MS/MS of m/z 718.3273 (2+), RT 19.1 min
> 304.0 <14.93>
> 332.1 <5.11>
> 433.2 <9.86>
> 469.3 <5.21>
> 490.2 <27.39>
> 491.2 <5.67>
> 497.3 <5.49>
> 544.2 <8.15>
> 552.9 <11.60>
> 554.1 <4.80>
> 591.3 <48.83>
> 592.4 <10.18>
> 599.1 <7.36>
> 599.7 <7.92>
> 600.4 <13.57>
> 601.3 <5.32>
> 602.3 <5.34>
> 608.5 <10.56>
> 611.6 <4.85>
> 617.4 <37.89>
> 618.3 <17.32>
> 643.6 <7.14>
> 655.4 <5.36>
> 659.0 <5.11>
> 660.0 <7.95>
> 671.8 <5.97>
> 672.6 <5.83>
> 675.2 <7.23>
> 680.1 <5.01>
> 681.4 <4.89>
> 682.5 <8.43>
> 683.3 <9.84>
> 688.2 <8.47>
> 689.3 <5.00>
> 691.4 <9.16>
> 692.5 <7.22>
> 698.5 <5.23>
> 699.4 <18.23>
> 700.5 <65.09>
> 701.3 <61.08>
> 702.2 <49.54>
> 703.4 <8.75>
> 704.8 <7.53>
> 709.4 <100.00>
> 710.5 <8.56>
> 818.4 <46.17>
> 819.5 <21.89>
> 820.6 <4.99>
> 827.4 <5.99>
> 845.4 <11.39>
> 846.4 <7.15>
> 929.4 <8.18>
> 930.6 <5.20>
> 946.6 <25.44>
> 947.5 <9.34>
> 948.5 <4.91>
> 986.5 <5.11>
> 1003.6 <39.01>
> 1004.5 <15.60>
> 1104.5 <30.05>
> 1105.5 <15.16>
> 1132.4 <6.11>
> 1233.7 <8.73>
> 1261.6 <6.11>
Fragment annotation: 591.3 y5 | 818.4 y7 | 1003.6 y9 | 1104.5 y10 | 552.9 y10(2+) | 1233.7 y11 | 617.4 y11(2+) | 332.1 b3 | 845.4 b8 | 1132.4 b11 | 1261.6 b12 | 608.5 y11-H2O(2+) | 600.4 b6-H2O | 699.4 b7-H2O | 827.4 b8-H2O | 433.2 b4 or y3 | 490.2 b5 or y4 | 929.4 b9-NH3 or y8-NH3 | 946.6 y8 or b9 | 709.4 p-H2O(2+) | 592.4 y5 isotope | 819.5 y7 isotope | 846.4 b8 isotope | 1004.5 y9 isotope | 1105.5 y10 isotope
Match: AMETGQVQTGEER [very high, 99%]
Modified residues: none; Calculated mass: 1434.6409 Da; Error: -0.6 ppm; Bond coverage: 7 of 12; Residues the ladder does not order: A1-M2, G5-Q6, V7-Q8, T9-E11

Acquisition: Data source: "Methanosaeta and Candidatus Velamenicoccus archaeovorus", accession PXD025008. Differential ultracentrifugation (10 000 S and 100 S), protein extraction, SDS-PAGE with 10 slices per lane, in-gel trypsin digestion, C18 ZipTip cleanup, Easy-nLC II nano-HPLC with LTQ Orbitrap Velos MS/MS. The sample: run type: fraction series; organism: Methanosaeta and Candidatus Velamenicoccus archaeovorus (enrichment culture); material: cells; medium: methanogenic medium with limonene as carbon source; extract: 10 000 S pellet (10kS cells); fraction: gel slice 01. Digestion protease: trypsin. Run on LTQ Orbitrap Velos, fragmented with CID. Fragment masses are of low resolution, good to about 0.5 m/z.